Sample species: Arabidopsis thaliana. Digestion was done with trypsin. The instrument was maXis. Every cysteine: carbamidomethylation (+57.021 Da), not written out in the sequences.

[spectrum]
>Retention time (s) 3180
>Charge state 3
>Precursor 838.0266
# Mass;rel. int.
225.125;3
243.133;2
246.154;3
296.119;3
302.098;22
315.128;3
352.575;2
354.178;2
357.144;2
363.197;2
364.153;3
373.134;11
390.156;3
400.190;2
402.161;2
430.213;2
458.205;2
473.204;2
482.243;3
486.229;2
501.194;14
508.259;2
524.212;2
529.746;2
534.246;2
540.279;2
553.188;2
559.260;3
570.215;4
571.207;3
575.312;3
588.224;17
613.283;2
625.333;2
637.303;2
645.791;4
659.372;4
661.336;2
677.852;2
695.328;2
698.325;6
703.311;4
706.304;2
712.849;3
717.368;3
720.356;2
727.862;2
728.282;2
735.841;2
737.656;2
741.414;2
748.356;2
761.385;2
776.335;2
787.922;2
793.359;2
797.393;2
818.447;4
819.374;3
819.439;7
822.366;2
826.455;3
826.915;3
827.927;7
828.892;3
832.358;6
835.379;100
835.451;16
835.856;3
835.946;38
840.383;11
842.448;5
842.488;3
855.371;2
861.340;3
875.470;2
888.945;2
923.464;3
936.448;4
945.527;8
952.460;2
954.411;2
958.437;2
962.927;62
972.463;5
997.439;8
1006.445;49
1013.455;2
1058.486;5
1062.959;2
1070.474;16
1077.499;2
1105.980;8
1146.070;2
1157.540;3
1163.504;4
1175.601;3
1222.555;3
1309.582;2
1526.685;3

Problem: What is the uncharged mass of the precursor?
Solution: In daltons, 2511.058, from (m/z − 1.00728) × 3.

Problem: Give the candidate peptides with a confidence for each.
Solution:
1) DADAQSPWDFASYSSSVGEEHAR, probability 0.99

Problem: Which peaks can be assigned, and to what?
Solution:
246.154 → y2
698.325 → y6
797.393 → y7
486.229 → y9++
1058.486 → y10
529.746 → y10++
1526.685 → y14
962.927 → y17++
1006.445 → y18++
1070.474 → y19++
1105.980 → y20++
1163.504 → y21++
302.098 → b3
373.134 → b4
501.194 → b5
588.224 → b6
645.791 → y12-H2O++
997.439 → y18-H2O++
570.215 → b6-H2O
832.358 → precursor-NH3+++
315.128 → int DAQ
402.161 → int DAQS

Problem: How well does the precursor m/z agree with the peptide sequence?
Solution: Against the calculated m/z of 838.0264, the error is +0.2 ppm.

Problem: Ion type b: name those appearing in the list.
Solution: b3, b4, b5 and b6.